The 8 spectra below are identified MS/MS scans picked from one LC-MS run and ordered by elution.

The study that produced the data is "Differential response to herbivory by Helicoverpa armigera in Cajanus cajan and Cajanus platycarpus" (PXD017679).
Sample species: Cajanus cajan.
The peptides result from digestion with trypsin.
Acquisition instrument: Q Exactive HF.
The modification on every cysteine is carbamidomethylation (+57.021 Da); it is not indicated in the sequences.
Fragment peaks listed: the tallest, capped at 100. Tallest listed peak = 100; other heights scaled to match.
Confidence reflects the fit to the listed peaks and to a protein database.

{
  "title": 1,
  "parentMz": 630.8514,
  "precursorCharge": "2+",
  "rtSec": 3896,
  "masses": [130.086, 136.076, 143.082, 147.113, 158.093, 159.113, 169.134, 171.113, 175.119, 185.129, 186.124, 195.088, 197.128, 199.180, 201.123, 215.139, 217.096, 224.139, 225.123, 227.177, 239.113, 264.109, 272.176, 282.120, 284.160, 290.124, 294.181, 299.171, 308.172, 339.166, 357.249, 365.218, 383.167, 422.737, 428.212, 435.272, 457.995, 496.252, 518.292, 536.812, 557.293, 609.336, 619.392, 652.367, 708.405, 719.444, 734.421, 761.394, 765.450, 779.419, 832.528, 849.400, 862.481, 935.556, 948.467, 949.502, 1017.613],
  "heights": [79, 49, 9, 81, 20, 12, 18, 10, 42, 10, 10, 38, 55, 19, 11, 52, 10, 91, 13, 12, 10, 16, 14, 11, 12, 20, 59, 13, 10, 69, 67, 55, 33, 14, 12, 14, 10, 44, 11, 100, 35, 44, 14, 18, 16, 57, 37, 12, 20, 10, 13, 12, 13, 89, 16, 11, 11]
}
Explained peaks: 147.113 is y1, 294.181 is y2, 365.218 is y3, 652.367 is y6, 765.450 is y7, 935.556 is y9, 536.812 is y10(2+), 383.167 is b4, 496.252 is b5, 609.336 is b6, 130.086 is y1-NH3, 949.502 is b10-H2O, 308.172 is int. HGL
Possible sequences: {"STHGLLSTVAFK": "near certain"}
Calculated monoisotopic mass: 1259.6874 Da | Mass error: +0.7 ppm | Bond coverage: 8 of 11 | From protein: glycerol kinase (KK1_034711, A0A151RMQ5) | Order not shown by the fragments: S1-T2, S7-V9

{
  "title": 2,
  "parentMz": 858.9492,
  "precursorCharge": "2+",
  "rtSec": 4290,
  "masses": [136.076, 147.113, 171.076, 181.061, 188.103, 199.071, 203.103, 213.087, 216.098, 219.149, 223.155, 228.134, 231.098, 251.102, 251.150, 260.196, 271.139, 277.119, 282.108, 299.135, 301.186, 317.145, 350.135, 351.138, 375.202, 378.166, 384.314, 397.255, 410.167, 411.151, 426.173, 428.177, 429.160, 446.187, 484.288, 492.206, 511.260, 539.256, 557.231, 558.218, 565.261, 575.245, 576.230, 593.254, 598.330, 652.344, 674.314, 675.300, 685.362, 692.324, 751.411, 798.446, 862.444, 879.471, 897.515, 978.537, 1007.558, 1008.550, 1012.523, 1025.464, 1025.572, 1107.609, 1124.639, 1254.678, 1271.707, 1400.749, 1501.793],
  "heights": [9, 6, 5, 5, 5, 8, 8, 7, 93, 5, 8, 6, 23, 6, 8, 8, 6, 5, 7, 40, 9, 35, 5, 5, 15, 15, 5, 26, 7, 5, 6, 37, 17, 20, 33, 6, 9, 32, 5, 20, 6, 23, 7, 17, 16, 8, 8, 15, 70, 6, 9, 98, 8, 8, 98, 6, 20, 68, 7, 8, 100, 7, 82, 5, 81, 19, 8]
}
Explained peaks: 147.113 is y1, 260.196 is y2, 397.255 is y3, 484.288 is y4, 598.330 is y5, 685.362 is y6, 798.446 is y7, 897.515 is y8, 1025.572 is y9, 1124.639 is y10, 1271.707 is y11, 1400.749 is y12, 1501.793 is y13, 216.098 is b2, 317.145 is b3, 446.187 is b4, 593.254 is b5, 692.324 is b6, 1007.558 is y9-H2O, 1008.550 is y9-NH3, 1107.609 is y10-NH3, 1254.678 is y11-NH3, 199.071 is b2-NH3, 299.135 is b3-H2O, 428.177 is b4-H2O, 429.160 is b4-NH3, 575.245 is b5-H2O, 576.230 is b5-NH3, 674.314 is b6-H2O, 675.300 is b6-NH3, 188.103 is a2, 565.261 is a5, 203.103 is int. TE-CO, 213.087 is int. TE-H2O, 223.155 is int. HL-CO, 228.134 is int. VQ, 231.098 is int. TE, 251.150 is int. HL, 277.119 is int. EF, 375.202 is int. FVQ, 378.166 is int. TEF, 426.173 is int. SNSH, 492.206 is int. NTEF
Possible sequences: {"TNTEFVQVLSNSHLK": "near certain"}
Calculated monoisotopic mass: 1715.8842 Da | Mass error: -0.2 ppm | Bond coverage: 13 of 14 | From protein: diaminopimelate epimerase (KK1_010037, A0A151TUP8) | Order not shown by the fragments: T1-N2

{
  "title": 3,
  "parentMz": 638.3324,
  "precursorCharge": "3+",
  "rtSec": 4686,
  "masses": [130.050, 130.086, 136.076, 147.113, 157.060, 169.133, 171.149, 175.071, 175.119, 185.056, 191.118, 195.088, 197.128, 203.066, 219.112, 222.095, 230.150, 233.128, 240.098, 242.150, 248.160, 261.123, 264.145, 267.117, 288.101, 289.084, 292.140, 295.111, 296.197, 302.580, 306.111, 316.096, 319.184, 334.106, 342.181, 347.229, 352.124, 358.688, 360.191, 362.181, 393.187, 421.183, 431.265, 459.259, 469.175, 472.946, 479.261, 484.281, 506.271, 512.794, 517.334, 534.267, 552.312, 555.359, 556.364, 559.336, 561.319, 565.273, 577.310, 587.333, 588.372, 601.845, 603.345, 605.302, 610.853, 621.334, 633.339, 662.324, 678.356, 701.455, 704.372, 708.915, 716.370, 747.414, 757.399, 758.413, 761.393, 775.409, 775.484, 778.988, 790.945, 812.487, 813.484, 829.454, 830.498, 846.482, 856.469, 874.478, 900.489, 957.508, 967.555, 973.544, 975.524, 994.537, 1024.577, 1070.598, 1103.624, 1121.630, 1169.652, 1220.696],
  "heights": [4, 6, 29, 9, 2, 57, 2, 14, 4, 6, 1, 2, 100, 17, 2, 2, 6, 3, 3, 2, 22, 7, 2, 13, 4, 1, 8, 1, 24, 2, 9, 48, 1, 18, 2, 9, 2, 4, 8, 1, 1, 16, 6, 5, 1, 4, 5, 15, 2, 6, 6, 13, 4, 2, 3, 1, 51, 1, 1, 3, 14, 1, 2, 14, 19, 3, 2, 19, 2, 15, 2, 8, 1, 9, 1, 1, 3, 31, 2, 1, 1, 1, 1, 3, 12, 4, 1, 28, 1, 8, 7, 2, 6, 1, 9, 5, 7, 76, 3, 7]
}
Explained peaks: 147.113 is y1, 248.160 is y2, 347.229 is y3, 517.334 is y5, 588.372 is y6, 701.455 is y7, 830.498 is y8, 967.555 is y9, 484.281 is y9(2+), 1024.577 is y10, 512.794 is y10(2+), 1121.630 is y11, 561.319 is y11(2+), 1220.696 is y12, 610.853 is y12(2+), 708.915 is y14(2+), 203.066 is b2, 334.106 is b3, 130.086 is y1-NH3, 230.150 is y2-H2O, 812.487 is y8-H2O, 1103.624 is y11-H2O, 552.312 is y11-H2O(2+), 601.845 is y12-H2O(2+), 185.056 is b2-H2O, 316.096 is b3-H2O, 175.071 is a2, 306.111 is a3, 169.133 is int. PV-CO, 195.088 is int. GH, 197.128 is int. PV, 233.128 is int. YP-CO, 242.150 is int. IAG, 261.123 is int. YP, 267.117 is int. MY-CO, 292.140 is int. PGH, 295.111 is int. MY, 296.197 is int. PVV, 360.191 is int. YPV, 421.183 is int. PGHE, 459.259 is int. YPVV, 534.267 is int. PGHEI, 587.333 is int. PVVPGH, 605.302 is int. PGHEIA, 136.076 is imm(Y)
Possible sequences: {"DSMYPVVPGHEIAGIVTK": "near certain"}
Calculated monoisotopic mass: 1911.9764 Da | Mass error: -0.6 ppm | Bond coverage: 14 of 17 | From protein: Cinnamyl alcohol dehydrogenase 1 (KK1_017659, A0A151T7W0) | Order not shown by the fragments: D1-S2, P5-V6, G14-I15

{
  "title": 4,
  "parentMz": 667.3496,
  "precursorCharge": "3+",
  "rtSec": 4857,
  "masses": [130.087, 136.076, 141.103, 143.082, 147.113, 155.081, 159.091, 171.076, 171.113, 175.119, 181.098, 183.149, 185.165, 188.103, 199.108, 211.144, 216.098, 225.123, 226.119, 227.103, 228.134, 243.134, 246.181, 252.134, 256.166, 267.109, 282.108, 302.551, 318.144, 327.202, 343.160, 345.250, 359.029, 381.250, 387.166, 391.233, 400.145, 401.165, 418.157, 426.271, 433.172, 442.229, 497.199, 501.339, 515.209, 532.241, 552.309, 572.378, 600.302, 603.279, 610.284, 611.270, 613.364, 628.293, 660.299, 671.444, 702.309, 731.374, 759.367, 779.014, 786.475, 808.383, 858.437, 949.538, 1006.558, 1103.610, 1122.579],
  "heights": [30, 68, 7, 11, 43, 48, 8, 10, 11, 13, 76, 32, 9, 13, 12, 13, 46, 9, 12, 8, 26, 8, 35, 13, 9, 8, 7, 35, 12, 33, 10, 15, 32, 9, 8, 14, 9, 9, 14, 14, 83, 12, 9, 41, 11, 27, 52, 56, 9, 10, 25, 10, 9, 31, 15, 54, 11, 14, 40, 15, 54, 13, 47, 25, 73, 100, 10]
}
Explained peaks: 147.113 is y1, 246.181 is y2, 345.250 is y3, 501.339 is y5, 572.378 is y6, 671.444 is y7, 786.475 is y8, 949.538 is y9, 1006.558 is y10, 1103.610 is y11, 552.309 is y11(2+), 216.098 is b2, 418.157 is b4, 515.209 is b5, 628.293 is b6, 130.087 is y1-NH3, 400.145 is b4-H2O, 497.199 is b5-H2O, 610.284 is b6-H2O, 611.270 is b6-NH3, 808.383 is b8-H2O, 188.103 is a2, 600.302 is a6, 155.081 is int. PG, 171.113 is int. VA, 181.098 is int. PT-H2O, 183.149 is int. PL-CO, 199.108 is int. PT, 211.144 is int. PL, 226.119 is int. APG, 228.134 is int. VAG, 256.166 is int. GVV, 318.144 is int. PGY, 327.202 is int. VAGV, 343.160 is int. DVAG, 401.165 is int. TDSP, 433.172 is int. PGYD, 532.241 is int. PGYDV, 603.279 is int. PGYDVA, 136.076 is imm(Y)
Possible sequences: {"NTDSPLPTAPGYDVAGVVVK": "near certain"}
Calculated monoisotopic mass: 1999.0262 Da | Mass error: +0.4 ppm | Bond coverage: 14 of 19 | From protein: Enoyl reductase (ER) domain-containing protein (KK1_048339, A0A151QM47) | Order not shown by the fragments: N1-T2, D3-S4, P7-A9, G16-V17

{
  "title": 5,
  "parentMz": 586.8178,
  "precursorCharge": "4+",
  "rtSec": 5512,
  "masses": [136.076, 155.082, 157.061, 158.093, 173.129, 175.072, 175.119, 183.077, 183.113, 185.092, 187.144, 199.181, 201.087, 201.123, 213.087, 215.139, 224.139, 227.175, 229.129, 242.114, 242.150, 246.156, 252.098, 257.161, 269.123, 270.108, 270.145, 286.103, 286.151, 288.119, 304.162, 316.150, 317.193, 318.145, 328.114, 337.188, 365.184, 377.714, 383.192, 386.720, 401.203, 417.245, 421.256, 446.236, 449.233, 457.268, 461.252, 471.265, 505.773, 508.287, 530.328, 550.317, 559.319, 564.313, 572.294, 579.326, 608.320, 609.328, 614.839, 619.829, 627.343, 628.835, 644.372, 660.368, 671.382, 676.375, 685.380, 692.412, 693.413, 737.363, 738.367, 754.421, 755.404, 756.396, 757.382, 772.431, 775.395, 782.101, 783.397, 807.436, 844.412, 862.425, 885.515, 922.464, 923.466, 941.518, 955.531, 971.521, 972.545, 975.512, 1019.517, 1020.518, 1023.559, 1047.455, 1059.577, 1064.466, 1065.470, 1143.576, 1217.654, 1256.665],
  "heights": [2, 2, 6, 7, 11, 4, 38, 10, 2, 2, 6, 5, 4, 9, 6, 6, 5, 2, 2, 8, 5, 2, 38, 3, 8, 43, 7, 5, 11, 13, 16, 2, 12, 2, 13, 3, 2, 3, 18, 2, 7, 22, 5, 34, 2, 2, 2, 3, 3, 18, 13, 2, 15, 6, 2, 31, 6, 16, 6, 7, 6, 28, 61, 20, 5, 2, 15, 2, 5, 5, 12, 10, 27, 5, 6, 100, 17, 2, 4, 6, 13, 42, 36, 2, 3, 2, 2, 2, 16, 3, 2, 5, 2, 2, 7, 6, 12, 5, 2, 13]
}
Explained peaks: 175.119 is y1, 246.156 is y2, 317.193 is y3, 446.236 is y4, 559.319 is y5, 660.368 is y6, 775.395 is y7, 862.425 is y8, 975.512 is y9, 609.328 is y11(2+), 286.151 is b2, 941.518 is b8, 471.265 is b8(2+), 564.313 is b10(2+), 1256.665 is b11, 628.835 is b11(2+), 685.380 is b12(2+), 158.093 is y1-NH3, 229.129 is y2-NH3, 757.382 is y7-H2O, 844.412 is y8-H2O, 269.123 is b2-NH3, 505.773 is b9-H2O(2+), 619.829 is b11-H2O(2+), 676.375 is b12-H2O(2+), 316.150 is int. SVE, 318.145 is int. PGY, 136.076 is imm(Y)
Possible sequences: {"ERPKPGYISVEIISDTIEAAR": "near certain"}
Calculated monoisotopic mass: 2343.2434 Da | Mass error: -0.6 ppm | Bond coverage: 13 of 20 | From protein: Glyoxysomal fatty acid beta-oxidation multifunctional protein MFP-a (KK1_004404, A0A151STI5) | Order not shown by the fragments: E1-R2, P3-I8, S9-V10
Likely interfering peptide: KAGFGFEPDDIASFVR (3+, m/z 585.96): 257.161 is b3, 421.256 is y3, 461.252 is b5, 508.287 is y4, 579.326 is y5, 608.320 is b6, 692.412 is y6, 737.363 is b7, 807.436 is y7, 922.464 is y8, 1019.517 is y9, 1064.466 is b10

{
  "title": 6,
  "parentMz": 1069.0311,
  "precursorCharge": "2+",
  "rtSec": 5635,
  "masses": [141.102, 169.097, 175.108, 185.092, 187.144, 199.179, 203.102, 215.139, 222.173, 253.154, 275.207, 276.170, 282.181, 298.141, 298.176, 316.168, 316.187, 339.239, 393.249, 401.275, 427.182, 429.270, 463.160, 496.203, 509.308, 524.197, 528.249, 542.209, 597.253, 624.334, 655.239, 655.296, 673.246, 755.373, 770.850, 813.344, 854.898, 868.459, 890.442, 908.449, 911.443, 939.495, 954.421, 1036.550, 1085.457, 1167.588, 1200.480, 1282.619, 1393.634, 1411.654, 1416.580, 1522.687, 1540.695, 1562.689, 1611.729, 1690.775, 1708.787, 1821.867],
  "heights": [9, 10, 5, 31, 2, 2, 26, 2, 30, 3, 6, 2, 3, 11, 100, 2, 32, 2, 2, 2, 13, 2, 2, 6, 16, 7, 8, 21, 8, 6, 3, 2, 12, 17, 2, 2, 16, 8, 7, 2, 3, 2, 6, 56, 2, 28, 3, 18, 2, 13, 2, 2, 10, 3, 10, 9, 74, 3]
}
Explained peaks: 275.207 is y2, 509.308 is y4, 624.334 is y5, 755.373 is y6, 868.459 is y7, 939.495 is y8, 1036.550 is y9, 1167.588 is y10, 1282.619 is y11, 1411.654 is y12, 1540.695 is y13, 770.850 is y13(2+), 1611.729 is y14, 1708.787 is y15, 854.898 is y15(2+), 1821.867 is y16, 911.443 is y16(2+), 203.102 is b2, 316.187 is b3, 429.270 is b4, 1393.634 is y12-H2O, 1522.687 is y13-H2O, 1690.775 is y15-H2O, 185.092 is b2-H2O, 298.176 is b3-H2O, 175.108 is a2, 401.275 is a4, 141.102 is int. PA-CO, 169.097 is int. PA, 187.144 is int. TI-CO, 215.139 is int. TI, 276.170 is int. FK, 282.181 is int. LPA, 298.141 is int. PAE, 316.168 is int. AIM, 427.182 is int. PAEE, 528.249 is int. PAIMD, 542.209 is int. PAEED, 673.246 is int. PAEEDM
Possible sequences: {"TTILPAEEDMPAIMDSFKK": "near certain"}
Calculated monoisotopic mass: 2136.0483 Da | Mass error: -0.3 ppm | Bond coverage: 15 of 18 | From protein: Alanine aminotransferase 2 (KK1_012566, A0A151TGW4) | Order not shown by the fragments: S16-F17

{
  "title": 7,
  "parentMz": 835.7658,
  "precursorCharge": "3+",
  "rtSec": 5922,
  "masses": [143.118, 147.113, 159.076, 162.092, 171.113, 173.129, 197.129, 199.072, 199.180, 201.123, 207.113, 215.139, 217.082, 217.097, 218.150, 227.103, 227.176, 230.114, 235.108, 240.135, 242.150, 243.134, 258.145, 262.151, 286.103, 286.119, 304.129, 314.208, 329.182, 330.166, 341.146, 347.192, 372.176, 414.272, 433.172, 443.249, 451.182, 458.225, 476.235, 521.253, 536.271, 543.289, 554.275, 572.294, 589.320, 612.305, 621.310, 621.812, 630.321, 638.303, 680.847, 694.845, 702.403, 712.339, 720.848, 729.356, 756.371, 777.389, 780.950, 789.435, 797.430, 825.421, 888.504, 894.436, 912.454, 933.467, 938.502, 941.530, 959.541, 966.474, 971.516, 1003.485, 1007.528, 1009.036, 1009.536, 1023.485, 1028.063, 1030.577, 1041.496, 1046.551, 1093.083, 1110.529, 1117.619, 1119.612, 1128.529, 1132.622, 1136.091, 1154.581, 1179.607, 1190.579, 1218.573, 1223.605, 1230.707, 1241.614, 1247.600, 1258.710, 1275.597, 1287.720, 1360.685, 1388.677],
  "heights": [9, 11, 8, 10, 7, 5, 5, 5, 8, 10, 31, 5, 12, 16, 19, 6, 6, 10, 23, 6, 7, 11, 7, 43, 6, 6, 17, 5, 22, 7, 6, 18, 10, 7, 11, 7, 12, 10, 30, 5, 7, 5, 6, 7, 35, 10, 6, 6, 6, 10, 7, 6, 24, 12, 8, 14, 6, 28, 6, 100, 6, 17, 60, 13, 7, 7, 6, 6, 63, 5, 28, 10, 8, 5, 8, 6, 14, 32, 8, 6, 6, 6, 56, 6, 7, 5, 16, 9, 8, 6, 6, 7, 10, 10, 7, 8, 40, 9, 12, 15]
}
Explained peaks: 147.113 is y1, 218.150 is y2, 347.192 is y3, 476.235 is y4, 589.320 is y5, 702.403 is y6, 789.435 is y7, 888.504 is y8, 959.541 is y9, 1030.577 is y10, 1117.619 is y11, 1287.720 is y13, 971.516 is y19(2+), 1028.063 is y20(2+), 1136.091 is y22(2+), 1179.607 is y23(2+), 235.108 is b2, 451.182 is b4, 777.389 is b7, 1003.485 is b9, 1218.573 is b11, 1275.597 is b12, 638.303 is b12(2+), 1388.677 is b13, 694.845 is b13(2+), 201.123 is y2-NH3, 329.182 is y3-H2O, 330.166 is y3-NH3, 458.225 is y4-H2O, 572.294 is y5-NH3, 941.530 is y9-H2O, 217.097 is b2-H2O, 304.129 is b3-H2O, 433.172 is b4-H2O, 729.356 is b14-H2O(2+), 207.113 is a2, 1190.579 is a11, 1247.600 is a12, 1360.685 is a13, 143.118 is int. IG-CO, 159.076 is int. TG, 171.113 is int. IG, 199.072 is int. SE-H2O, 199.180 is int. LL-CO, 215.139 is int. EI-CO, 217.082 is int. SE, 227.103 is int. PE, 227.176 is int. LL, 230.114 is int. SAA, 240.135 is int. GLS-H2O, 242.150 is int. AAV, 243.134 is int. EI, 258.145 is int. GLS, 314.208 is int. SLL, 341.146 is int. PEN, 372.176 is int. LEE, 443.249 is int. SLLE
Possible sequences: {"FSSEIGRPENTGLSAAVSLLEEAK": "near certain"}
Calculated monoisotopic mass: 2504.2758 Da | Mass error: -0.1 ppm | Bond coverage: 19 of 23 | From protein: Thylakoid lumenal 29 kDa protein, chloroplastic (KK1_005204, A0A151U028) | Order not shown by the fragments: S3-E4, G6-R7, P8-E9, N10-T11

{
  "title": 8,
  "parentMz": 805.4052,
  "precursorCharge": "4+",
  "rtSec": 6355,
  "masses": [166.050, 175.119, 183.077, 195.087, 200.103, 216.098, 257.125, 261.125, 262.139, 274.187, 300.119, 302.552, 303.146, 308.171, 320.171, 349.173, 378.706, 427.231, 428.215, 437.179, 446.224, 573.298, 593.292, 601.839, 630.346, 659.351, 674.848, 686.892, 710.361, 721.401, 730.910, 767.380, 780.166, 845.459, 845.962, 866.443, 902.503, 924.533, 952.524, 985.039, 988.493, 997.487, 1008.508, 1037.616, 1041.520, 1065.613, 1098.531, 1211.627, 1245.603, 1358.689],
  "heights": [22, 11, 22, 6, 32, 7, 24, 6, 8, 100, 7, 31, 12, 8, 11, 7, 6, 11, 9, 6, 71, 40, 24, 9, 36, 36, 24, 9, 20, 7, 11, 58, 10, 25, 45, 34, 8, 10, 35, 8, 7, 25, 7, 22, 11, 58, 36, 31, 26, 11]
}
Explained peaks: 175.119 is y1, 274.187 is y2, 573.298 is y5, 710.361 is y6, 767.380 is y7, 866.443 is y8, 1098.531 is y10, 1245.603 is y11, 1358.689 is y12, 200.103 is b2, 257.125 is b3, 183.077 is b2-NH3, 216.098 is int. GAS, 300.119 is int. PSD, 437.179 is int. HPSD
Possible sequences: {"AQGASQAQSPAHLAQLSDVLFTMVGHPSDVR": "very likely"}
Calculated monoisotopic mass: 3217.5938 Da | Mass error: -0.7 ppm | Bond coverage: 11 of 30 | From protein: Oxidoreductase ykwC (KK1_021057, A0A151UBV1) | Order not shown by the fragments: A1-Q2, A4-V19, T22-M23, P27-D29